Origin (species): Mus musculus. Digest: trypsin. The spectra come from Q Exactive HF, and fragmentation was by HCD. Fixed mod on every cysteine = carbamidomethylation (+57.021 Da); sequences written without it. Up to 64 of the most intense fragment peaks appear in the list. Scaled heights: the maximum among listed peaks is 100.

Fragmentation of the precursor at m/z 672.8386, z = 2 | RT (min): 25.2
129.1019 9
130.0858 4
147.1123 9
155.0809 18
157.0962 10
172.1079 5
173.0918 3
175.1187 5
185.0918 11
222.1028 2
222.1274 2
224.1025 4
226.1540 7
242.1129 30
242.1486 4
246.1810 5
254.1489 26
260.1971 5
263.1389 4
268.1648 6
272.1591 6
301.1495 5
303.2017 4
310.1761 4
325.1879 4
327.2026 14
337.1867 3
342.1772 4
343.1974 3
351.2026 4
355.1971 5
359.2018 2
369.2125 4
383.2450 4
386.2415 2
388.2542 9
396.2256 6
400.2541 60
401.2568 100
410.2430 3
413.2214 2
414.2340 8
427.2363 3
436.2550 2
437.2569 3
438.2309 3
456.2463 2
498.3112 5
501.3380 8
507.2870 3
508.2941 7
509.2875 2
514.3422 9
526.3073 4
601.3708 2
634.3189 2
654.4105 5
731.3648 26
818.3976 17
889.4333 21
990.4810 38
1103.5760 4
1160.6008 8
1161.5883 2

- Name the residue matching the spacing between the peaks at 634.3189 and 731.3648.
  For a gap of 97.0459, the match is proline (P), with residue mass 97.0528.

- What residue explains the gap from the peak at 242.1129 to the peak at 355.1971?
  The difference is 113.0842, which corresponds to leucine or isoleucine (L/I), residue mass 113.0841.

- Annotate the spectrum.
  990.4810 is y(10), 242.1129 is b(3), 731.3648 is y(7), 254.1489 is int(GLT-H2O), 889.4333 is y(9), 818.3976 is y(8), 327.2026 is a(4), 185.0918 is b(2), 157.0962 is a(2), 1160.6008 is y(12), 268.1648 is int(PGL), 272.1591 is int(GLT), 175.1187 is y(1), 355.1971 is b(4), 224.1025 is b(3)-H2O, 1103.5760 is y(11), 342.1772 is y(3)-NH3, 369.2125 is int(PGLT), 337.1867 is b(4)-H2O, 438.2309 is b(5)-H2O, 343.1974 is int(GLTA), 634.3189 is y(6), 456.2463 is b(5), 359.2018 is y(3)

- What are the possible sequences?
  SPGLTASPTSSPSR
Match probability: 0.99

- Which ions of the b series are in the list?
  b2, b3, b4 and b5.